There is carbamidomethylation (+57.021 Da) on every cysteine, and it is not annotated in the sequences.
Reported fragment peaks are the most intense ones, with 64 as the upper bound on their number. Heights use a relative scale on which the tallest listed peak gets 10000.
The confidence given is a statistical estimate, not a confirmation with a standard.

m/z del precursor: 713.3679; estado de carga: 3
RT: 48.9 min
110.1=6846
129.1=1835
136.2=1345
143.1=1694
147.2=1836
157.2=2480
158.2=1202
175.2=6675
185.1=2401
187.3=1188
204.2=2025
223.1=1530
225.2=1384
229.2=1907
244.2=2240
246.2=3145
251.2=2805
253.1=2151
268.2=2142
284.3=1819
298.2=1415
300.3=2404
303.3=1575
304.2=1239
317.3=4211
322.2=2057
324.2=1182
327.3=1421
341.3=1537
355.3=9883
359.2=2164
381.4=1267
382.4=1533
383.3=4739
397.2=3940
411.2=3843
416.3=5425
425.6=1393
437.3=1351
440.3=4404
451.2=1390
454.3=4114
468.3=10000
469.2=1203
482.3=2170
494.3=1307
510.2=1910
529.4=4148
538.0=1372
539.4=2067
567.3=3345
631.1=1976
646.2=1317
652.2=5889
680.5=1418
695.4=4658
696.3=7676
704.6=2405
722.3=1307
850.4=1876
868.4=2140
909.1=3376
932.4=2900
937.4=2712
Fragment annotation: y1+ +R at 175.2, y2+ +A at 246.2, y3+ +A at 317.3, y4+ +V at 416.3, y10++ at 538.0, y10+++ at 359.2, y11++ +W at 631.1, y12++ +V at 680.5, y12+++ at 454.3, y16++ at 909.1, y17+++ +H at 652.2, b2+ +AL at 185.1, b3+ +H at 322.2, b4+ +D at 437.3, y2-NH3+ at 229.2, y3-NH3+ at 300.3, b12-H2O++ at 704.6, a2+ or y1-H2O+ at 157.2, y8+ or a8+ at 850.4, imm. H at 110.1
Possible sequences:
1. ALHDENVVWHSHPVTVAAR: 0.99
PTMs: none; Molecular formula: C95H144N30O27; Theoretical neutral mass: 2137.0817 Da; Error: +0.1 ppm; Bonds covered: 10 of 18; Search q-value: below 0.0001; Measured neutral mass: 2137.082 Da; Order taken from the database: A1-L2, E5-V7, H10-T15

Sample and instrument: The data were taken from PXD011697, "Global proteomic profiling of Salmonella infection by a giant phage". Sample source (organism): Salmonella phage SPN3US. Conditions of this sample: material: cells; medium: M9CA medium with glucose. Digestion protease: trypsin. Instrument for these spectra: Orbitrap Fusion Lumos. The fragment scans are low resolution (about ±0.5 m/z).